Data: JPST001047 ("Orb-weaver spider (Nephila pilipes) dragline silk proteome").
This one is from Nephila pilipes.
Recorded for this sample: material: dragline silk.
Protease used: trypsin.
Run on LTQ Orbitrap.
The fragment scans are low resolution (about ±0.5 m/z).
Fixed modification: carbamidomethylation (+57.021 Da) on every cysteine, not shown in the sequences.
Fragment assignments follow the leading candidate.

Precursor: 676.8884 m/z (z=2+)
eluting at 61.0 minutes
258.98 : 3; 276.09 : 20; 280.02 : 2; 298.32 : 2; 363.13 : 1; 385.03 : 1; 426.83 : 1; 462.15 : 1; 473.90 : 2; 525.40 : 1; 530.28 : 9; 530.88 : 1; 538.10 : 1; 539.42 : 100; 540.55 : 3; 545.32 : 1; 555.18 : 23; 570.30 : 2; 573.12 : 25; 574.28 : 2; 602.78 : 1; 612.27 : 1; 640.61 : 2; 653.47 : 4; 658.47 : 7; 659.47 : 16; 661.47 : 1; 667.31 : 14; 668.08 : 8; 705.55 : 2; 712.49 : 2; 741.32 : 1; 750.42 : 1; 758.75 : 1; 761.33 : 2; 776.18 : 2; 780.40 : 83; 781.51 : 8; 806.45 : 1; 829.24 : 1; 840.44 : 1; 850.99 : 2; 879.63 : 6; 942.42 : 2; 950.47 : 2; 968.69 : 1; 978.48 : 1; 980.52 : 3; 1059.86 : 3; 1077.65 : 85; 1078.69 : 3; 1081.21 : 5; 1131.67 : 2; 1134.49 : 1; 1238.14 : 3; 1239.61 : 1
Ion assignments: 258.98 = b2-NH3, 276.09 = b2, 530.28 = y10-H2O(2+), 539.42 = y10(2+), 555.18 = b5-H2O, 570.30 = y5, 573.12 = b5, 574.28 = b5 M+1, 780.40 = y7, 781.51 = y7 M+1, 840.44 = b8, 879.63 = y8, 980.52 = y9, 1077.65 = y10, 1078.69 = y10 M+1
Suggested sequence: FQPTVPIGQLPR - 99%
Molecular formula: C63H101N17O16; Calculated monoisotopic mass: 1351.7612 Da; Mass error: +0.8 ppm; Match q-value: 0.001; Order not fixed by the main ion series: F1-Q2, P6-I7, Q9-R12